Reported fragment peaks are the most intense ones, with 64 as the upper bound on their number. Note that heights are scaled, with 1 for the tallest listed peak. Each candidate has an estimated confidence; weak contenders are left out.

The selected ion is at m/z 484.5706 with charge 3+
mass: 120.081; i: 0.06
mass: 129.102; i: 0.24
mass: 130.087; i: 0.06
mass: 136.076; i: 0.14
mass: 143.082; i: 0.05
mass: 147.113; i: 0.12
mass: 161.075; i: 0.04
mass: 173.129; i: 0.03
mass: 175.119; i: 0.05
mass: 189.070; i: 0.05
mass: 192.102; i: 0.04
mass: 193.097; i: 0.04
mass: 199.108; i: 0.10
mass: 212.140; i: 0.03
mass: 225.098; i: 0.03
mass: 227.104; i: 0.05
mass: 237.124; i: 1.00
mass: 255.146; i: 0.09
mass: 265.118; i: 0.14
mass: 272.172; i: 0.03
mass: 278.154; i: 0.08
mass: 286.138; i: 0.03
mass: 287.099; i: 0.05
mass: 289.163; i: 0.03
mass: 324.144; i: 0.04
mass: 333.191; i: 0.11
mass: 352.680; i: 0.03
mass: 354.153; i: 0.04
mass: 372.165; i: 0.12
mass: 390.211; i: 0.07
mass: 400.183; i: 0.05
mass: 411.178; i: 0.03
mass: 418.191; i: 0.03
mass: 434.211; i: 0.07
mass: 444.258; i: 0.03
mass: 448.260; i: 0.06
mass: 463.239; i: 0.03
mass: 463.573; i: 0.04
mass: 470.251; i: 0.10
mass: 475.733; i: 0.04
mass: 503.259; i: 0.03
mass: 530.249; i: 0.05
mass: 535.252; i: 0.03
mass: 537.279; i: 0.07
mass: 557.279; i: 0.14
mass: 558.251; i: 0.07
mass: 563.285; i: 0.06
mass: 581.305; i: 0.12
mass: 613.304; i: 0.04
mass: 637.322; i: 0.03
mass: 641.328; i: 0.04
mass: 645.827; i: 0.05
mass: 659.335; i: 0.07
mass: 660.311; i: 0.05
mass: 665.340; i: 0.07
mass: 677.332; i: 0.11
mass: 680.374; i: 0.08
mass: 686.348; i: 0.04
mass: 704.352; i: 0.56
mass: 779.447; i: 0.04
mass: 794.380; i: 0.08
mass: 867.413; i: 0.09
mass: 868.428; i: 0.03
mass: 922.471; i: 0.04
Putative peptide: PEGVM[Oxidation]KEQFTGGR (confidence 90%)
Molecular formula: C61H98N18O21S
Calculated monoisotopic mass: 1450.6875 Da
Error: +1.7 ppm
Intensity explained: 16%
Backbone bonds with an ion: 9 of 12
Measured neutral mass: 1450.690 Da
Explained peaks: 120.081 (imm F), 175.119 (y1+), 199.108 (a2+), 227.104 (b2+), 289.163 (y3+), 390.211 (y4+), 463.239 (parent-CH4SO+++), 463.573 (parent-CH4SO+++ M+1), 503.259 (y9-CH4SO++), 535.252 (y9++), 537.279 (y5+), 581.305 (y11-CH4SO++), 613.304 (y11++), 665.340 (y6+), 794.380 (y7+), 922.471 (y8+)

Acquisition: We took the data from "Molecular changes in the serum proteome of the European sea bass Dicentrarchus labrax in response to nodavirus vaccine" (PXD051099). The sample was sourced from Dicentrarchus labrax. Digestion: trypsin. Spectra from Orbitrap Exploris 480.